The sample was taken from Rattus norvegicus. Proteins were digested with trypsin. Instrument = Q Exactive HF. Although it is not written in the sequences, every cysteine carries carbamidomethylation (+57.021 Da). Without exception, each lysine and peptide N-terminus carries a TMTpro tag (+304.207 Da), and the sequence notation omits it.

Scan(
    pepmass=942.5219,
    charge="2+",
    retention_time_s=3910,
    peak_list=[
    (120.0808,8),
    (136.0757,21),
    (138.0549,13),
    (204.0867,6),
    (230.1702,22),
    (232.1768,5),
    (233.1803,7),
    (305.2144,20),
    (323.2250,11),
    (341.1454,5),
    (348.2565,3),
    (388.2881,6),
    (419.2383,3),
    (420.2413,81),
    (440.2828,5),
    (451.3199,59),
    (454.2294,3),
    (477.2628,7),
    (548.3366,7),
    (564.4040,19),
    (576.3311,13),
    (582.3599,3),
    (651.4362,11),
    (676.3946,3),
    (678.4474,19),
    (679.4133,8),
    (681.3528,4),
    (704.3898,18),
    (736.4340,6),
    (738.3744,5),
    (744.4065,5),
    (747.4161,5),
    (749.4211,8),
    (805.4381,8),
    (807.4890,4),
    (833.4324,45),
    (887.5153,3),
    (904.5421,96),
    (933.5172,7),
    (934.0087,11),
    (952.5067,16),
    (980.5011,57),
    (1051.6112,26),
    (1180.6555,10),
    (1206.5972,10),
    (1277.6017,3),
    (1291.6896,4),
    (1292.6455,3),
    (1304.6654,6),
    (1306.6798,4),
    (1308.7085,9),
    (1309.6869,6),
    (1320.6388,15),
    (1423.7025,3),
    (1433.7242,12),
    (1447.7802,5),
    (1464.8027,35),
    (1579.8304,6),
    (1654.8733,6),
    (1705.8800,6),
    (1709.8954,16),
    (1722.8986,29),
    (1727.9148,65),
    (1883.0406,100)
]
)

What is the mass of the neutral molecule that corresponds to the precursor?
With 1.00728 as the proton mass, (m/z − 1.00728) × 2 = 1883.029 Da.

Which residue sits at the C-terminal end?
The residue is lysine (K).

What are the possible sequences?
N(deam)GVQEFPENIK
ID confidence: 99%

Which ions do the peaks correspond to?
904.5421 [y5]; 420.2413 [b1]; 451.3199 [y1]; 980.5011 [b6]; 833.4324 [b5]; 1464.8027 [y10]; 1051.6112 [y6]; 305.2144 [tag ion]; 564.4040 [y2]; 678.4474 [y3]; 704.3898 [b4]; 952.5067 [a6]; 1320.6388 [b9]; 576.3311 [b3]; 1433.7242 [b10]; 934.0087 [precursor-NH3²⁺]; 1206.5972 [b8]; 1180.6555 [y7]; 1308.7085 [y8]; 120.0808 [F immonium]; 805.4381 [a5]; 548.3366 [a3]; 933.5172 [precursor-H2O²⁺]; 477.2628 [b2]; 341.1454 [internal-PEN]; 1447.7802 [y10-NH3]; 807.4890 [y4]; 1291.6896 [y8-NH3]; 454.2294 [internal-PENI]; 887.5153 [y5-NH3]; 676.3946 [a4]; 1292.6455 [a9]

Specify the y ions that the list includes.
y1, y2, y3, y4, y5, y6, y7, y8 and y10.

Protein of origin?
Leucine-rich repeat-containing protein 7 (Lrrc7, P70587), residues 102 to 112 (not unique: other genes encoding it, 4).

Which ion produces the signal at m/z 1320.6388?
The peak at m/z 1320.6388 is b9: the first 9 residues (NGVQEFPEN), charge 1+.